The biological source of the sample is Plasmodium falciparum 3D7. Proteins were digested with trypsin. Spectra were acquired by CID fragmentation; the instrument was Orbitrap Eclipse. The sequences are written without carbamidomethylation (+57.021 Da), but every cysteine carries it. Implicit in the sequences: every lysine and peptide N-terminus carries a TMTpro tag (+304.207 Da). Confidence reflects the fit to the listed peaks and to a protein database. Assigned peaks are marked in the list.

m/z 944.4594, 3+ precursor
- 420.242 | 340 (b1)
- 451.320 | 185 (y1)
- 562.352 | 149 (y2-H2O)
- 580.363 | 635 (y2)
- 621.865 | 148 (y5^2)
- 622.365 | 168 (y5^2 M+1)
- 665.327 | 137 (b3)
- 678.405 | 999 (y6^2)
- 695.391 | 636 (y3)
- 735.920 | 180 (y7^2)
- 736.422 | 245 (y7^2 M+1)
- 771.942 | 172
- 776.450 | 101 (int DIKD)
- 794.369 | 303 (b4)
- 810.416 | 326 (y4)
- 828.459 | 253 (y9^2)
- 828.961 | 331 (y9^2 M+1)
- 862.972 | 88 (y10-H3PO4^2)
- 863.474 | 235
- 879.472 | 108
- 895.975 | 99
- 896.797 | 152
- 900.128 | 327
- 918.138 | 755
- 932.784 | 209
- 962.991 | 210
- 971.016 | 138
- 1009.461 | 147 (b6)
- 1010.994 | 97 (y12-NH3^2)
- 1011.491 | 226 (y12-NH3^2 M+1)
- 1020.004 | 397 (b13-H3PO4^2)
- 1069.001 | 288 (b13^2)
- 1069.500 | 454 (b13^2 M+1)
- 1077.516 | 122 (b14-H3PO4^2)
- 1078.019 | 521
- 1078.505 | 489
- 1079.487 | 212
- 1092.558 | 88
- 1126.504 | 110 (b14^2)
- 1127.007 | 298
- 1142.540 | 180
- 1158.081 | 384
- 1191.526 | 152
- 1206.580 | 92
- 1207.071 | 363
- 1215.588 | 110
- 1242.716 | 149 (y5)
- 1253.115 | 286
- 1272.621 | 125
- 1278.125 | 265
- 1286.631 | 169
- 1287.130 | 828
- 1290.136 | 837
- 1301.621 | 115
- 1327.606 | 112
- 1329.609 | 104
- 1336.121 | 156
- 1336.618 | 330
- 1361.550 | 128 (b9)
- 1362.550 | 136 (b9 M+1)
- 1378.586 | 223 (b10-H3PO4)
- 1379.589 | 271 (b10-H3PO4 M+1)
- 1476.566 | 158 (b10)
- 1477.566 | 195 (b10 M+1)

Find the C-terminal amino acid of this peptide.
Lysine, K.

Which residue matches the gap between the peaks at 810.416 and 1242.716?
Delta = 432.300; match: lysine (K) with a TMTpro tag (residue mass 432.302).

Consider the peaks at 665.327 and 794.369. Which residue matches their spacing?
Subtraction gives 129.042, which matches the residue mass of glutamate (E) (129.043).

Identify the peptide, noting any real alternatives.
DMNETNS[+79.9663]NADIKDDEK
Confidence: 0.95

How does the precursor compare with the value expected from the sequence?
m/z calculated: 944.4577. Resulting error: +1.8 ppm.

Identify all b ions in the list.
b1, b3, b4, b6, b9, b10, b13 and b14.

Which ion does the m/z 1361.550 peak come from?
The ion b9 accounts for m/z 1361.550: the first 9 residues (DMNETNSNA), charge 1+.

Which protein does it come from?
Uncharacterized protein (PF3D7_0529400.1, A0A143ZXE1), residues 1548 to 1563 (not unique: other genes encoding it, 1).